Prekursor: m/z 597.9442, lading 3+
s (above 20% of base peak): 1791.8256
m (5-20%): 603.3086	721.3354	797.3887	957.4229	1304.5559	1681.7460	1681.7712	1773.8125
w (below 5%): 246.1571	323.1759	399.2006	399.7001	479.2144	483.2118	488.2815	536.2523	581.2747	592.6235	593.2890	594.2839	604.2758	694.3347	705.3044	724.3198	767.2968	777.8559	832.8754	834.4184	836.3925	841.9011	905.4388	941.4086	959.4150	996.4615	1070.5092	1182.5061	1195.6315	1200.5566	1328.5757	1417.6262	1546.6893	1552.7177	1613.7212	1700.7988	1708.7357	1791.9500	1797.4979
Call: not identified
Precursor neutral mass: 1790.811 Da

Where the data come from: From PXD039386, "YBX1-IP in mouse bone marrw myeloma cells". Species of origin: Mus musculus. Sample details: material: bone marrow myeloma cells; treatment: immunoprecipitation with anti-YBX1 antibody; extract: YBX1 immunoprecipitate, in-gel trypsin digest. For digestion, trypsin was used. The spectra come from Q Exactive HF, and fragmentation was by CID.